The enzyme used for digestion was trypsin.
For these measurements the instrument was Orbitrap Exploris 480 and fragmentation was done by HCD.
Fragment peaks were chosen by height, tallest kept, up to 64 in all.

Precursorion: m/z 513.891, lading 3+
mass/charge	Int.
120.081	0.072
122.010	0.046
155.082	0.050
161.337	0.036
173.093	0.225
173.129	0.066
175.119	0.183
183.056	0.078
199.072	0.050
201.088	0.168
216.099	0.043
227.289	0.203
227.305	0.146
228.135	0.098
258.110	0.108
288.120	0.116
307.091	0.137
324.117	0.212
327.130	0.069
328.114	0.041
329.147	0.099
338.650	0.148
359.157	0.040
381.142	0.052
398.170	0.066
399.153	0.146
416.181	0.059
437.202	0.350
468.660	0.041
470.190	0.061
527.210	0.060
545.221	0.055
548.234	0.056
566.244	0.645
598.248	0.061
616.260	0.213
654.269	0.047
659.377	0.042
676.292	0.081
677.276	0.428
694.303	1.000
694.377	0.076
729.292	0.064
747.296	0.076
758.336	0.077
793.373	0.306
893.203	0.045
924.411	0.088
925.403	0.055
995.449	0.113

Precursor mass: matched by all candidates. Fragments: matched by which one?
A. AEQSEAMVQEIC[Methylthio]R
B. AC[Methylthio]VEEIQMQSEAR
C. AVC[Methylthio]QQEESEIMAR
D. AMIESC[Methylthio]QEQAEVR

A

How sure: very strong, 99%
Marked peaks: a2 = 173.093; y1 = 175.119; b2 = 201.088; int. QS = 216.099; int. VQ = 228.135; int. EQ = 258.110; int. SEA = 288.120; y2-17 = 307.091; y2 = 324.117; b3 = 329.147; y5-18^2 = 338.650; b4-18 = 398.170; b4-17 = 399.153; b4 = 416.181; y3 = 437.202; b5-18 = 527.210; b5 = 545.221; y4-18 = 548.234; y4 = 566.244; b6-18 = 598.248; b6 = 616.260; y5-18 = 676.292; y5-17 = 677.276; y5 = 694.303; b7-18 = 729.292; b7 = 747.296; y6 = 793.373; y7 = 924.411; y8 = 995.449